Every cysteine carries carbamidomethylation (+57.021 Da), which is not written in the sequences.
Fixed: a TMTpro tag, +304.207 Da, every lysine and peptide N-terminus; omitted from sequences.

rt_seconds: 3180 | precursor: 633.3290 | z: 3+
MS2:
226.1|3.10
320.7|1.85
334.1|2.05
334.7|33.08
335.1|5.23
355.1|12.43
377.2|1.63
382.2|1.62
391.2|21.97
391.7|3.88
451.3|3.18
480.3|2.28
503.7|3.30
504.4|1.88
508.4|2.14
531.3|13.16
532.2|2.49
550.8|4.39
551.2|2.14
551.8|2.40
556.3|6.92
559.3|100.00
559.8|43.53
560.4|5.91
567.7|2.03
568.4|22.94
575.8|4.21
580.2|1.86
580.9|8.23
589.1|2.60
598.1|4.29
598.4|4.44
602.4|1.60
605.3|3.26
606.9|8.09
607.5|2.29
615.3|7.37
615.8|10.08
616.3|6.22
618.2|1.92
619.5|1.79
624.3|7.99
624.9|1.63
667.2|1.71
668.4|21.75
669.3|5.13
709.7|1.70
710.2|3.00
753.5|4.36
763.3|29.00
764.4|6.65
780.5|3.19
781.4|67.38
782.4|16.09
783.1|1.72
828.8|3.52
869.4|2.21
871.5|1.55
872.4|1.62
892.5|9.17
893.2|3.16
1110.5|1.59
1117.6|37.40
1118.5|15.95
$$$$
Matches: {"PEHIPQEPGEFTGR": "99%"}
Chemical formula: C78[13C]7H129N21[15N]2O26 | Explained intensity: 69% | Backbone bonds with an ion: 6 of 13 | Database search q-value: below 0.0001 | From protein: 2,3-dihydro-2,3-dihydroxybenzoate dehydrogenase (KY5_3428, A0A291QA94) | Taxon: Streptomyces formicae | Neutral mass: 1896.965 Da
Marked peaks:
334.7,b3++
391.2,b4++
480.3,y4
503.7,b6++
531.3,b2
532.2,b2 M+1
559.3,y10++
568.4,b7++
606.9,y11-H2O++
615.8,y11++
668.4,b3
669.3,b3 M+1
753.5,a4
763.3,y7
764.4,y7 M+1
781.4,b4
782.4,b4 M+1
892.5,y8
1117.6,y10
1118.5,y10 M+1

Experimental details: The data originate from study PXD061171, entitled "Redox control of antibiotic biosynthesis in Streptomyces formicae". The sample analysed here came from Streptomyces formicae. The sample: material: whole-cell biomass; medium: SFM agar; time: 5 days growth. The protease used was trypsin. The peptide ions were fragmented by CID; the mass spectrometer was Orbitrap Eclipse. MS2 resolution: low (0.5 m/z tolerance).